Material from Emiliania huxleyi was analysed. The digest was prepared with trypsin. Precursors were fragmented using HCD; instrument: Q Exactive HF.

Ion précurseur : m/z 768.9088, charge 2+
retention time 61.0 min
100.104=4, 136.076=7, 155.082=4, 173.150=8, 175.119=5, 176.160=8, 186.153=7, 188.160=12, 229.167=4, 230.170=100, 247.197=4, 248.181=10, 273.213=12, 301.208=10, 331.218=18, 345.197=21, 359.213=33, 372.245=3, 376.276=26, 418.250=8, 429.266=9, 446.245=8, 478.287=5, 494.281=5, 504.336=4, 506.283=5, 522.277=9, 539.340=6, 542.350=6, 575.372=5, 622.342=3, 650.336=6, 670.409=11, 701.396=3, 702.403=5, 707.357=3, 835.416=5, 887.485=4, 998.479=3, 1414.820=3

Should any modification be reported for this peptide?
Yes, the peptide carries a TMT 6/10/11-plex tag on the N-terminus and a TMT 6/10/11-plex tag on K8.

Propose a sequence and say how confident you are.
[TMT6plex]-EYQGQYYK[TMT6plex]
Reliability: high, 99%

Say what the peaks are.
whole tag 230.170
b1 359.213
y1 376.276
a1 331.218
b2 522.277
immonium Y 136.076
y2 539.340
b3 650.336
b5 835.416
y3 702.403
a2 494.281
y5 887.485
b4 707.357
a3 622.342
b6 998.479

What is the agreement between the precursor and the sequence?
The m/z should be 768.9086 in theory, so the error is +0.3 ppm.

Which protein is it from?
Peptidase S53 domain-containing protein (EMIHUDRAFT_441704, R1FIA0), residues 126 to 133; number of other genes with the same peptide: 1.

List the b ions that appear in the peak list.
b1, b2, b3, b4, b5 and b6.

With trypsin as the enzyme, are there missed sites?
There are none.